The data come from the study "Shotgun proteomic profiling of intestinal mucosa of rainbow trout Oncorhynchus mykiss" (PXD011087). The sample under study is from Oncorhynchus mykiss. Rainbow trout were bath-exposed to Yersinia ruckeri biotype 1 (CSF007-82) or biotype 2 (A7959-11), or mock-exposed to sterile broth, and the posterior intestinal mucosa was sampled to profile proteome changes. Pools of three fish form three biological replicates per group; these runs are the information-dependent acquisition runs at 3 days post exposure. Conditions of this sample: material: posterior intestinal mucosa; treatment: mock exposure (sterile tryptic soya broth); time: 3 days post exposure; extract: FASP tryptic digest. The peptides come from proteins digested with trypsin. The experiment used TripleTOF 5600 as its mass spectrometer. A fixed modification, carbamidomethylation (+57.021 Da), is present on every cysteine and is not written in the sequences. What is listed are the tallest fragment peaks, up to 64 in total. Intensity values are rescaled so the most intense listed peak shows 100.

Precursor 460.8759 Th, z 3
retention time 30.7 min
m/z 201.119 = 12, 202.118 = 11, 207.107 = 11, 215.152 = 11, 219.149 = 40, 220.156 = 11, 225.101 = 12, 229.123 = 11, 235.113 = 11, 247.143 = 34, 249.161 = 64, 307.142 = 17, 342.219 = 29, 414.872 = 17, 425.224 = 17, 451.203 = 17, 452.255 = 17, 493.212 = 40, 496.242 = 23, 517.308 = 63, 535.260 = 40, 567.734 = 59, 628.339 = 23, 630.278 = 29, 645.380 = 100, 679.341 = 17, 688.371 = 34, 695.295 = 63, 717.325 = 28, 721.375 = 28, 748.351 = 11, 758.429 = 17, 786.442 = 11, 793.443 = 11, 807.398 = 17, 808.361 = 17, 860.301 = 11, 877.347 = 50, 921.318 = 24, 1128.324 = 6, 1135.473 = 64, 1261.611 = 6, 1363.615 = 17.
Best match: VFSGLCSHGTCR
Confidence: very likely, 90%
Other possibilities: none in contention
Modified residues: only the fixed ones
Calculated mass: 1379.6074 Da
Error: -1.1 ppm
Intensity explained: 23%
Measured neutral mass: 1379.606 Da
Order not shown by the fragments: V1-F2, S3-L5, C6-S7, G9-R12
Peak assignments:
219.149  a2
247.143  b2
493.212  y4
567.734  y10^2+
630.278  y5
860.301  y7-17
877.347  y7